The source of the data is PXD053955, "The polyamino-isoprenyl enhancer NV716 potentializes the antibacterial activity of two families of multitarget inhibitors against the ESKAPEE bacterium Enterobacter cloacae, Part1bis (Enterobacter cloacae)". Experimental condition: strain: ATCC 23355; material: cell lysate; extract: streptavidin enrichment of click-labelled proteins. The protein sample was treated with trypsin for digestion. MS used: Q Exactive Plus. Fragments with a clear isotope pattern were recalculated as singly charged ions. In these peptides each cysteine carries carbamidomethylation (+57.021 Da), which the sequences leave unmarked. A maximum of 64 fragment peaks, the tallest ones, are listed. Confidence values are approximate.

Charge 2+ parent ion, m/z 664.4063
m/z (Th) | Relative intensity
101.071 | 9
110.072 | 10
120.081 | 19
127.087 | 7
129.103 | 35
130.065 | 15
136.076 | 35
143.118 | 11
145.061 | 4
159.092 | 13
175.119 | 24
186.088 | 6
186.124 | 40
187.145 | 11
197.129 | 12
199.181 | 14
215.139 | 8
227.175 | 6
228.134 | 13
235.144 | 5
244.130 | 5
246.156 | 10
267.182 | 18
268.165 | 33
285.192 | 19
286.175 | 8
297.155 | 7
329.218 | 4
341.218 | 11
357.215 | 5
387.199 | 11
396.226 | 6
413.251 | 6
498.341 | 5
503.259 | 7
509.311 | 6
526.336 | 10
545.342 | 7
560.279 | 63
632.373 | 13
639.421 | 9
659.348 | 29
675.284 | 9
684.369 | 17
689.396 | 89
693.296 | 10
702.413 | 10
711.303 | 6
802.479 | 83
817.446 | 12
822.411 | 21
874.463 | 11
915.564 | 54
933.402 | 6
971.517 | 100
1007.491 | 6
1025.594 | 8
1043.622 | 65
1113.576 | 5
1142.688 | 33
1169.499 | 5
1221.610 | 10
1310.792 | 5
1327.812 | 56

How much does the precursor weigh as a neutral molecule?
1326.798 Da, calculated as (m/z − 1.00728) × 2.

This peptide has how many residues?
It has 13 residues.

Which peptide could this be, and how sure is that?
{"GKVQLLGSGSILR": "secure, 99%"}

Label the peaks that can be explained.
689.396 (y7+), 802.479 (y8+), 1043.622 (y10+), 1327.812 (precursor+), 915.564 (y9+), 186.124 (b2+), 268.165 (b3-NH3+), 1142.688 (y11+), 175.119 (y1+), 285.192 (b3+), 267.182 (b3-H2O+), 199.181 (int(LL-CO)), 228.134 (int(VQ)), 632.373 (y6+), 341.218 (int(VQL)), 526.336 (b5+), 639.421 (b6+), 101.071 (imm. Q), 545.342 (y5+), 227.175 (int(LL)), 396.226 (b4-NH3+), 509.311 (b5-NH3+), 413.251 (b4+), 498.341 (a5+), 145.061 (int(GS))